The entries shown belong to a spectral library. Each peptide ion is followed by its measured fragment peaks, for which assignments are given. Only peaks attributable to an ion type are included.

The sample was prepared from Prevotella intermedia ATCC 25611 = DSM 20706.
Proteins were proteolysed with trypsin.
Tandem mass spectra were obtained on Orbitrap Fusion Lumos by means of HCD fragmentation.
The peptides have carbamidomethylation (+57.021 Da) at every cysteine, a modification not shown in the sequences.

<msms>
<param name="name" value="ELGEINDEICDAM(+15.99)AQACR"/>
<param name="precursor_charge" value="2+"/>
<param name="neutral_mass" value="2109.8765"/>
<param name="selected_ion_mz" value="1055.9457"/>
<moz>159.076 175.119 187.071 215.139 225.123 228.134 230.077 243.134 272.161 282.145 300.156 335.150 343.162 359.120 401.203 406.187 411.188 429.198 472.204 524.272 534.245 605.283 688.320 752.317 759.357 823.355 874.383 883.375 938.382 1034.414 1098.412 1147.498 1211.495 1276.540 1340.535 1341.540 1391.566 1455.561 1456.570 1488.586 1505.606 1506.610 1552.591 1569.608 1570.607 1618.688 1619.698</moz>
<ab>7 22 94 40 29 11 9 28 7 10 51 25 9 20 9 53 50 44 13 13 38 53 17 15 50 33 30 8 28 100 87 45 37 31 20 20 33 16 17 12 51 58 7 27 41 13 19</ab>
<annotation>"internal GE-CO" "y1+" "internal GE" "a2+" "b2-H2O+" "internal IN" "internal ND" "b2+" "a3+" "b3-H2O+" "b3+" "y2+" "internal IND" "internal NDE" "a4+" "y3+" "b4-H2O+" "b4+" "internal EIND" "b5-H2O+" "y4+" "y5+" "y6-CH4SO+" "y6+" "y7-CH4SO+" "y7+" "y8-CH4SO+" "b8-NH3+" "y8+" "y9-CH4SO+" "y9+" "y10-CH4SO+" "y10+" "y11-CH4SO+" "y11+" "y11+ isotope" "y12-CH4SO+" "y12+" "y12+ isotope" "b13-H2O+" "y13-CH4SO+" "b13+" "y13-NH3+" "y13+" "y13+ isotope" "y14-CH4SO+" "y14-CH4SO+ isotope"</annotation>
</msms>
Match probability: 0.99

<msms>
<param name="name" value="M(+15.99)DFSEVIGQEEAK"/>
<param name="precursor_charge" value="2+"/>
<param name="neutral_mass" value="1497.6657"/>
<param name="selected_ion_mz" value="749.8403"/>
<moz>120.080 129.102 130.086 147.112 171.113 186.087 199.071 200.140 218.150 235.074 235.108 245.059 263.070 316.150 329.182 346.140 347.193 382.144 410.139 458.226 476.236 479.160 497.170 587.269 604.295 608.203 626.213 661.316 725.282 774.400 873.468 1002.510 1071.540 1089.543 1236.611 1351.648</moz>
<ab>22 20 9 19 6 9 13 6 26 5 5 7 68 6 10 19 11 5 69 5 16 5 10 7 13 14 14 100 9 79 57 35 5 78 24 8</ab>
<annotation>"immonium F" "y1-H2O+" "y1-NH3+" "y1+" "internal IG" "internal GQ" "b2-CH4SO+" "y2-H2O+" "y2+" "a2+" "internal FS" "b2-H2O+" "b2+" "internal SEV" "y3-H2O+" "b3-CH4SO+" "y3+" "a3+" "b3+" "y4-H2O+" "y4+" "b4-H2O+" "b4+" "y5-NH3+" "y5+" "b5-H2O+" "b5+" "y6+" "b6+" "y7+" "y8+" "y9+" "y10-H2O+" "y10+" "y11+" "y12+"</annotation>
</msms>
Match probability: 0.99